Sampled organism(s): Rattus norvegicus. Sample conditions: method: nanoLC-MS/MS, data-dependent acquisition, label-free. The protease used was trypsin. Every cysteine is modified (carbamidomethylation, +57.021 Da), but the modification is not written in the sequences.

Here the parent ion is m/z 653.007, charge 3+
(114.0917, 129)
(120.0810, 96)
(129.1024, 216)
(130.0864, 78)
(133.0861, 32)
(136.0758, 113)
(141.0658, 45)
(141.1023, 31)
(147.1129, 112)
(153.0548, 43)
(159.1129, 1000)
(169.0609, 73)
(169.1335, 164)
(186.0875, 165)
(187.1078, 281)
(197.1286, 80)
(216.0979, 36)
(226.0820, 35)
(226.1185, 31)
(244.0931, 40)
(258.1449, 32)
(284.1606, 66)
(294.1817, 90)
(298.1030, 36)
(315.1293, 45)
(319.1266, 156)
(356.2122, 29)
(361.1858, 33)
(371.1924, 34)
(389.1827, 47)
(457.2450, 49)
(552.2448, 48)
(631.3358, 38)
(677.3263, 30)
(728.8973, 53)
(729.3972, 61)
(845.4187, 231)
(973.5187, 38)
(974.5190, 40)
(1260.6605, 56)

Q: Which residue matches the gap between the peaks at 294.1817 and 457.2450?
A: The observed gap, 163.0633, agrees with the residue mass of tyrosine (Y), 163.0633.

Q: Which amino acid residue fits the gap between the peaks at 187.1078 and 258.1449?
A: They sit 71.0371 apart, and that matches alanine (A) (residue mass 71.0371).

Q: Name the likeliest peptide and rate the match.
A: SVANEPVSSLKPAGYYFK, confident

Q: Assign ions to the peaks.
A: 120.0810 = immonium F; 129.1024 = y1-18; 130.0864 = y1-17; 136.0758 = immonium Y; 147.1129 = y1; 159.1129 = a2; 169.1335 = int PV-28; 186.0875 = int AN; 187.1078 = b2; 197.1286 = int PV; 216.0979 = int NE-28; 226.0820 = int NE-18; 226.1185 = int PAG; 244.0931 = int NE; 258.1449 = b3; 284.1606 = int PVS; 294.1817 = y2; 315.1293 = int ANE; 371.1924 = int PVSS; 389.1827 = int PAGY; 457.2450 = y3; 552.2448 = int PAGYY; 677.3263 = y5; 728.8973 = y13^2+; 729.3972 = y13^2+ M+1; 845.4187 = y7; 973.5187 = y8; 974.5190 = y8 M+1; 1260.6605 = y11

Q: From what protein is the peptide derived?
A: Beta-glucuronidase (Gusb, P06760), residues 443 to 460.